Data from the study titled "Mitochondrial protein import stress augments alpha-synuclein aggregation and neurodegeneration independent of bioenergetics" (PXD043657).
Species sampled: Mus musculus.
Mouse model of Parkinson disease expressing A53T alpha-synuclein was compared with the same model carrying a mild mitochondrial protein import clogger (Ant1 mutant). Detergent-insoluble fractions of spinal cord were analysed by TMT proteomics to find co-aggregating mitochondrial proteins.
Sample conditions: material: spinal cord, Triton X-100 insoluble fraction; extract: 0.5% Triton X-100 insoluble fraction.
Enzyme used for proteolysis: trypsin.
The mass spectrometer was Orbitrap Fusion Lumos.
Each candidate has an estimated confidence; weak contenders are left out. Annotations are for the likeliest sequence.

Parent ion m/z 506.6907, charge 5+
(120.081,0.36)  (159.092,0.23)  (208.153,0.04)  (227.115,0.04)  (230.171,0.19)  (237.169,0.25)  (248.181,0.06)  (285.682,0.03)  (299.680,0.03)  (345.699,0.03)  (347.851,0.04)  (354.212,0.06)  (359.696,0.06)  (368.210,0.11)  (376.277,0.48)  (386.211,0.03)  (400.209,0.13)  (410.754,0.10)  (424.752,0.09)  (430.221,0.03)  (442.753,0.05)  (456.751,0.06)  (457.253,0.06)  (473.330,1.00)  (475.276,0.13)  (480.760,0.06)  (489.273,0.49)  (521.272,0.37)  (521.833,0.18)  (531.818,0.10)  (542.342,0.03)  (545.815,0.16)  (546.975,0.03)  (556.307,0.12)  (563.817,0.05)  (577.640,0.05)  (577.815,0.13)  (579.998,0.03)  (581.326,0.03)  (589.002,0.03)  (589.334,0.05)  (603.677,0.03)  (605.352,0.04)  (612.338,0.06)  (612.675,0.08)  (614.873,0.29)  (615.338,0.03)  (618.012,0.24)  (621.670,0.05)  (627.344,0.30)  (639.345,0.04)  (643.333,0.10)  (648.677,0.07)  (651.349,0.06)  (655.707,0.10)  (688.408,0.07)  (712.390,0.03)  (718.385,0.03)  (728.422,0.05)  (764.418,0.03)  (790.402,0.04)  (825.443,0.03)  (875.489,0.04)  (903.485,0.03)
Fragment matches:
mz,ion
376.277,y1
473.330,y2
237.169,y2 2+
521.833,y7 2+
614.873,y8 2+
688.408,y9 2+
400.209,b4 2+
456.751,b5 2+
521.272,b6 2+
347.851,b6 3+
577.815,b7 2+
651.349,b8 2+
577.640,b11 3+
648.677,b13 3+
430.221,internal-WSR
457.253,internal-SRVN
120.081,imm. F
159.092,imm. W
230.171,intact tag
Top candidate: [+229.1629]-M[+15.9949]REHLELFWSRVNIPK[+229.1629] 0.99
Modified residues: a TMT 6/10/11-plex tag on the N-terminus, oxidation on M1 and a TMT 6/10/11-plex tag on K16 | Molecular formula: C110[13C]8H187N29[15N]2O28S | Theoretical neutral mass: 2528.4092 Da | Mass error: +3.1 ppm | Matched intensity: 54% | Bonds covered: 10 of 15 | Residues whose order the peaks leave open: M1-H4, S10-R11, V12-N13